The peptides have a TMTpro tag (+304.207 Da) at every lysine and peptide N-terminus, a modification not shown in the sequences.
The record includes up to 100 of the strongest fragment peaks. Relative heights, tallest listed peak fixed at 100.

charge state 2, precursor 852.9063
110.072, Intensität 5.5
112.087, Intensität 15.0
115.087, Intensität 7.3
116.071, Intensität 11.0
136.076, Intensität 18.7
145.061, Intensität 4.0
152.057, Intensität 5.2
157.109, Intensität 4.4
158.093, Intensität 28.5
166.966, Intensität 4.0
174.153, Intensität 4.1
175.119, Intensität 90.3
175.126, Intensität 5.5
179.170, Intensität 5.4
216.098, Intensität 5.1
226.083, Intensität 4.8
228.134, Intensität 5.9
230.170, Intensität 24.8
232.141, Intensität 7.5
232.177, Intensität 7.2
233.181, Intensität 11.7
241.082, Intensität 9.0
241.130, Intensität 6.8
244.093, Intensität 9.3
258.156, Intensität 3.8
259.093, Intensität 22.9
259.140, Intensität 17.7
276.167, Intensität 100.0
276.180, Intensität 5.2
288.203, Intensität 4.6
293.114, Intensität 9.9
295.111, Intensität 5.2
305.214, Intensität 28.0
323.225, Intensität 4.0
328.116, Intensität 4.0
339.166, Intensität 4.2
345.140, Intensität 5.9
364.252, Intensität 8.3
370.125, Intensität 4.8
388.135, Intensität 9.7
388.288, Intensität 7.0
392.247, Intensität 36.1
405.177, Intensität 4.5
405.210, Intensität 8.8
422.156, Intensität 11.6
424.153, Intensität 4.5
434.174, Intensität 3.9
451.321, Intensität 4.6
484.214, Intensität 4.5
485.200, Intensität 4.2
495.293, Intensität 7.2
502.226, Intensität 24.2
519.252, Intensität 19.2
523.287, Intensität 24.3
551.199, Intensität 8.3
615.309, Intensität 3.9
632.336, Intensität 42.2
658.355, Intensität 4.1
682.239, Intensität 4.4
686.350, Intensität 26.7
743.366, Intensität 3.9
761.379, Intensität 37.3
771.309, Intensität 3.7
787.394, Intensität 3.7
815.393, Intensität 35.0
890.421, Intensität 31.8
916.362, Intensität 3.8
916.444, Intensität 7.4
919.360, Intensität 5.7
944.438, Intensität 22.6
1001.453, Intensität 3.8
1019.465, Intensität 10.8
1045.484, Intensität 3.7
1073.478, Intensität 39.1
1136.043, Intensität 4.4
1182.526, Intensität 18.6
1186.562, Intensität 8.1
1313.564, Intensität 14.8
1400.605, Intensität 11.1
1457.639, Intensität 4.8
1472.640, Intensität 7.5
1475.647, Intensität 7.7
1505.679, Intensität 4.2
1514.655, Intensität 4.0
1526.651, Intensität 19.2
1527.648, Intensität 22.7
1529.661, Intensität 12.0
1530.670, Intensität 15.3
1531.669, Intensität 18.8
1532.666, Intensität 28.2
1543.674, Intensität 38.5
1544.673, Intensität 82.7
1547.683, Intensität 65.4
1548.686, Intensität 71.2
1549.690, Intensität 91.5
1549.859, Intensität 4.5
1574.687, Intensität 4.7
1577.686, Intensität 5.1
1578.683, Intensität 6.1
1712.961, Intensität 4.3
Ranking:
1. SMYEEEINETR: 99%
Mods: only the fixed ones; Chemical formula: C65[13C]7H114N16[15N]2O27S; Theoretical neutral mass: 1703.7997 Da; Cleavages seen: 10 of 10; Precursor neutral mass: 1703.798 Da
Assigned peaks: 276.167: y2; 175.119: y1; 632.336: y5; 1073.478: b6; 761.379: y6; 392.247: b1; 815.393: b4; 890.421: y7; 158.093: y1-NH3; 305.214: whole tag; 686.350: b3; 523.287: b2; 502.226: y4-NH3; 259.093: int(EE); 944.438: b5; 519.252: y4; 136.076: imm Y; 1182.526: y9; 259.140: y2-NH3; 112.087: imm R-NH3; 1313.564: y10; 422.156: int(YEE); 1019.465: y8; 293.114: int(YE); 388.135: int(EEE); 244.093: int(NE); 241.082: int(EE-H2O); 405.210: y3; 364.252: a1; 551.199: int(YEEE); 1186.562: b7; 916.444: a5; 495.293: a2; 228.134: int(IN); 345.140: int(NET); 295.111: int(MY); 216.098: int(NE-CO); 226.083: int(NE-H2O); 370.125: int(EEE-H2O); 424.153: int(MYE); 157.109: y1-H2O; 658.355: a3; 615.309: y5-NH3; 743.366: y6-H2O; 1001.453: y8-H2O; 258.156: y2-H2O; 787.394: a4; 1045.484: a6

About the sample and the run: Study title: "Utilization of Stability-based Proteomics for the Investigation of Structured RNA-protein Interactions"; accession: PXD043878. The sample was sourced from Homo sapiens. Enzymatic digestion was performed using trypsin. Instrument and fragmentation method: Orbitrap Exploris 480, HCD.